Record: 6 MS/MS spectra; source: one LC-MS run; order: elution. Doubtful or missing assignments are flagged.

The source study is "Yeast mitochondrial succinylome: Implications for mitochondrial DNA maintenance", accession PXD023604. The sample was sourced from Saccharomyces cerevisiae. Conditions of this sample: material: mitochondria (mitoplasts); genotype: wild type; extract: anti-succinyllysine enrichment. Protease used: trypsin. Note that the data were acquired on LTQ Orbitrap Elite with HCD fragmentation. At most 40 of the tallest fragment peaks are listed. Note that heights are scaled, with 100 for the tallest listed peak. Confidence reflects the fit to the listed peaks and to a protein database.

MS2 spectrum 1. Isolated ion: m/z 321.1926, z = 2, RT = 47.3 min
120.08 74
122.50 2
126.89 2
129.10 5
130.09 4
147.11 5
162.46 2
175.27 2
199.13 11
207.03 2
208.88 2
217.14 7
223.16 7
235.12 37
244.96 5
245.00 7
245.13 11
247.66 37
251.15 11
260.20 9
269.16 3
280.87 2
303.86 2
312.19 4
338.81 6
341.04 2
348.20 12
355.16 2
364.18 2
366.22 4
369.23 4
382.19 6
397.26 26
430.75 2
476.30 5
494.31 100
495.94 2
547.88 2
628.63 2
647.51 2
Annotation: -
Candidate peptides: unassigned
Neutral mass: 640.371 Da

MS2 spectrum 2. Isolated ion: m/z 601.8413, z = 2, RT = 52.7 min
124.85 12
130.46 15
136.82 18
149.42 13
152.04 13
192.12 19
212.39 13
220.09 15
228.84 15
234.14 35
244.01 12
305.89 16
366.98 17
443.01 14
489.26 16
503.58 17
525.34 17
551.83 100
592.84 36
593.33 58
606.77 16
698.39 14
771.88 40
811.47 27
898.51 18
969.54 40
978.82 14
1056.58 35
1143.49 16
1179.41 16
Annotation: 234.14 [y2], 592.84 [prec-H2O++], 593.33 [prec-NH3++], 698.39 [b5], 811.47 [b6], 898.51 [b7], 969.54 [b8], 1056.58 [b9]
Candidate peptides:
  RIEK[Succinyl]ALSASK: likely
Neutral mass: 1201.668 Da

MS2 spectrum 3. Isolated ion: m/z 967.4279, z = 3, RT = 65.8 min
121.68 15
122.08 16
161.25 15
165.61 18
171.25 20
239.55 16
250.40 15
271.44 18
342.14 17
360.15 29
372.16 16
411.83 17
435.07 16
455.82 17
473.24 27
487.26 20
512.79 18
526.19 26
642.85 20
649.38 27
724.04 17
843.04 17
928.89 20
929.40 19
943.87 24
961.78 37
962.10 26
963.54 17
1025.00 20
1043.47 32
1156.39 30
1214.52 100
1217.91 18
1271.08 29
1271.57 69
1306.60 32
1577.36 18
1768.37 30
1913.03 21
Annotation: 342.14 [b4-H2O], 360.15 [b4], 473.24 [b5], 928.89 [y18++], 1214.52 [y22++], 1271.08 [y23++], 1271.57 [y23++ 13C], 1306.60 [y24++]
Candidate peptides:
  NSSALSQQK[Succinyl]SGESSNSDAM[Oxidation]GKDDDVVK: toss-up
  NSSALSQQKSGESSNSDAM[Oxidation]GK[Succinyl]DDDVVK: long shot
The peaks do not settle the modification site.
Neutral mass: 2899.262 Da

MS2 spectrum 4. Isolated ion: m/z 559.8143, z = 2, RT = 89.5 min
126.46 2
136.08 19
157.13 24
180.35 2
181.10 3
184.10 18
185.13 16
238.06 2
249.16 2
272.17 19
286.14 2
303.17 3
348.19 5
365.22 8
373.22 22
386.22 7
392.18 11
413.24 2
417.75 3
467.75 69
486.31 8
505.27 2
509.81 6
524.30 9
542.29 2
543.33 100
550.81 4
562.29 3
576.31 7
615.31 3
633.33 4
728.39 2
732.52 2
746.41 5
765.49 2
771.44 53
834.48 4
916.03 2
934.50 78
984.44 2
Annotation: 136.08 [Y immonium], 157.13 [a2], 185.13 [b2], 272.17 [y2], 286.14 [int K[Succinyl]G], 348.19 [b3], 373.22 [y3], 386.22 [y6++], 392.18 [int YK[Succinyl]], 467.75 [y7++], 486.31 [y4], 505.27 [int LYK[Succinyl]], 524.30 [y8++], 543.33 [y5], 550.81 [prec-H2O++], 562.29 [int LYK[Succinyl]G], 576.31 [b4], 615.31 [b5-H2O], 633.33 [b5], 746.41 [b6], 771.44 [y6], 934.50 [y7]
Candidate peptides:
  ALYK[Succinyl]GITPR: near certain
Neutral mass: 1117.614 Da

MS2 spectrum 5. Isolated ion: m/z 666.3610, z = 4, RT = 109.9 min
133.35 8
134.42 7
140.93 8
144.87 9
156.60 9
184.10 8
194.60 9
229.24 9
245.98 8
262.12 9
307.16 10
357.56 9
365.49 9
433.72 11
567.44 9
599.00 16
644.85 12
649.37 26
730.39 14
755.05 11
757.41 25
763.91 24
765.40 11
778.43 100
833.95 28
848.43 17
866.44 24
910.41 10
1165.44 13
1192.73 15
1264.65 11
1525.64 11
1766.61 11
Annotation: 433.72 [b9++], 644.85 [y11++], 765.40 [b8], 778.43 [y14++], 833.95 [y15-NH3++], 848.43 [b9-H2O], 866.44 [b9]
Candidate peptides:
  AVAHTVADTLQPGLPHKPLPSDLGK[Succinyl]: toss-up
  AVAHTVADTLQPGLPHK[Succinyl]PLPSDLGK: long shot
The peaks do not settle the modification site.
Neutral mass: 2661.415 Da

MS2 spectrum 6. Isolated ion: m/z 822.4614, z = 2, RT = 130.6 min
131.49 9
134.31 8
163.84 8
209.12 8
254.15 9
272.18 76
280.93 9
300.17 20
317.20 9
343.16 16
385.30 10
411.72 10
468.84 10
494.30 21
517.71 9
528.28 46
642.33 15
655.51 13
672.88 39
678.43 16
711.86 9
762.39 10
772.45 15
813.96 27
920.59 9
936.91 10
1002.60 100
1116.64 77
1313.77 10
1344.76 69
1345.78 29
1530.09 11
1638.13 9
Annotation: 272.18 [a2], 300.17 [b2], 343.16 [int K[Succinyl]N], 494.30 [y4], 528.28 [b3], 642.33 [b4], 672.88 [y11++], 678.43 [y6], 813.96 [prec-NH3++], 1002.60 [y9], 1116.64 [y10], 1344.76 [y11]
Candidate peptides:
  WIK[Succinyl]NPVQAISLFK: very likely
Neutral mass: 1642.908 Da